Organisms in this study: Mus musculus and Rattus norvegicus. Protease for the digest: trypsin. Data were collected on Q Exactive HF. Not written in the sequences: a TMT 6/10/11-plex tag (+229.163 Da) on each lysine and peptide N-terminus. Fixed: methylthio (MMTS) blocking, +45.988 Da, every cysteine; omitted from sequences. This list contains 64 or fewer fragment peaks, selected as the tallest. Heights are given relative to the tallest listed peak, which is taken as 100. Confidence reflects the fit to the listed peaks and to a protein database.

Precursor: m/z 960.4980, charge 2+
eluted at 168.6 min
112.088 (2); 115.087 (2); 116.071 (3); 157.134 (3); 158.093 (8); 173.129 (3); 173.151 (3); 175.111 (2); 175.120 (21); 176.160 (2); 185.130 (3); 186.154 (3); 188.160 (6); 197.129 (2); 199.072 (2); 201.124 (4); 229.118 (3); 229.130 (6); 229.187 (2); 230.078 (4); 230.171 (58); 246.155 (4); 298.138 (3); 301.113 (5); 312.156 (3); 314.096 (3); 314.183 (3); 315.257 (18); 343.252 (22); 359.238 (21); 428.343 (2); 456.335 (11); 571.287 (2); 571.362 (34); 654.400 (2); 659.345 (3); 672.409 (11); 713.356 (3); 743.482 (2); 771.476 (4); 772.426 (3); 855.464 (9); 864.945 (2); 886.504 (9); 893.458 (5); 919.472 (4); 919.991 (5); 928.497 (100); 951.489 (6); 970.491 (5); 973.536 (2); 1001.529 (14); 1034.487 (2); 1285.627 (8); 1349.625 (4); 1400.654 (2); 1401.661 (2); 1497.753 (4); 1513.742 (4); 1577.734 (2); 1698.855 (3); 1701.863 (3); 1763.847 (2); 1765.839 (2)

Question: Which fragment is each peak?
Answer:
175.120 y_1 +R
246.155 y_2 +A
359.238 y_3 +I
659.345 y_6 +AND
772.426 y_7 +L
1034.487 y_9 +DM(+15.99)
1349.625 y_12 +TVD
1577.734 y_14 +LD
343.252 b_1 +L
456.335 b_2 +L
571.362 b_3 +D
672.409 b_4 +T
771.476 b_5 +V
886.504 b_6 +D
1001.529 b_7 +D
158.093 y_1-17
229.130 y_2-17
855.464 y_8-64
970.491 y_9-64
1285.627 y_12-64
1400.654 y_13-64
1513.742 y_14-64
654.400 b_4-18
1497.753 b_12-64
315.257 a_1
428.343 a_2
743.482 a_5
973.536 a_7
928.497 precursor-64^2+
951.489 precursor-18^2+
173.129 internal-TV-28
201.124 internal-TV
229.118 internal-LD
230.078 internal-ND
301.113 internal-AND
112.088 immonium R-17
230.171 cleaved tag
1401.661 y_13-64 isotope

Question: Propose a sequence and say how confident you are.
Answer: {"LLDTVDDM(+15.99)LANDIAR": "99%"}

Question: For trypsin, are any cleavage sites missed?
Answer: No missed sites.